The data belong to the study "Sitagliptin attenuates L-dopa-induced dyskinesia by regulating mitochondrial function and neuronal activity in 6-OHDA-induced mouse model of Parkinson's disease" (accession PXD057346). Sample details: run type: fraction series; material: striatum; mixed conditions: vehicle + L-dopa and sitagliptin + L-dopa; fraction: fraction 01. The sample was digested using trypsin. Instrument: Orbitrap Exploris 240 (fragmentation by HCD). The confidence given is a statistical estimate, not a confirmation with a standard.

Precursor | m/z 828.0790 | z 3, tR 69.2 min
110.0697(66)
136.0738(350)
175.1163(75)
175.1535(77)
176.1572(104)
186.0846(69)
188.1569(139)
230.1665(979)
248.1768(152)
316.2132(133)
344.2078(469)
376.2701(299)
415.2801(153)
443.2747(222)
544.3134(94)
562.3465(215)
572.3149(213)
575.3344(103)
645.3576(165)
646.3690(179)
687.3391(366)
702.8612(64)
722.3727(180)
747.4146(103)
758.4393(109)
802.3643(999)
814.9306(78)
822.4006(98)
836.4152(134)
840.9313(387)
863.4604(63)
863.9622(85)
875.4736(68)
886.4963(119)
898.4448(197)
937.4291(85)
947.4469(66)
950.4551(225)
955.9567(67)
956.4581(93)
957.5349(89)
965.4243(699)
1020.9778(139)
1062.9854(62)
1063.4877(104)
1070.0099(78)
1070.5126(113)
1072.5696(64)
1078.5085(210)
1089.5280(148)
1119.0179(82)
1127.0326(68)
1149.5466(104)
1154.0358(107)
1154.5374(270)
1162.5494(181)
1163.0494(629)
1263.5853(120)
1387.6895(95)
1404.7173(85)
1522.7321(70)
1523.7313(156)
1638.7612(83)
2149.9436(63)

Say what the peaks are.
376.2701 → y(1) +K(tmt)
562.3465 → y(2) +W
722.3727 → y(3) +C(cam)
836.4152 → y(4) +N
950.4551 → y(5) +N
1404.7173 → y(9)
702.8612 → y(9)++
840.9313 → y(11)++ +YI
898.4448 → y(12)++ +D
955.9567 → y(13)++ +D
1070.0099 → y(15)++ +VE
344.2078 → b(1) +(tmt)-N
443.2747 → b(2) +V
572.3149 → b(3) +E
687.3391 → b(4) +D
802.3643 → b(5) +D
965.4243 → b(6) +Y
1078.5085 → b(7) +I
1149.5466 → b(8) +A
1263.5853 → b(9) +N
1089.5280 → y(6)-NH3
1387.6895 → y(9)-NH3
947.4469 → y(13)-NH3++
316.2132 → a(1)
415.2801 → a(2)
937.4291 → a(6)
822.4006 → parent-NH3+++
186.0846 → internal AN
136.0738 → imm. Y
230.1665 → intact tag
956.4581 → y(13)++ 13C
1070.5126 → y(15)++ 13C

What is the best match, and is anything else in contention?
(tmt)-NVEDDYIANLRNNC(cam)WK(tmt) (confident)

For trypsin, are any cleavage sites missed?
The chain stayed uncut after R11, which makes 1.

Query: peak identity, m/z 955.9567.
Identity of m/z 955.9567: y(13)++ - the last 13 residues (DDYIANLRNNCWK), charge 2+.

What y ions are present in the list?
y1, y2, y3, y4, y5, y9, y11, y12, y13 and y15.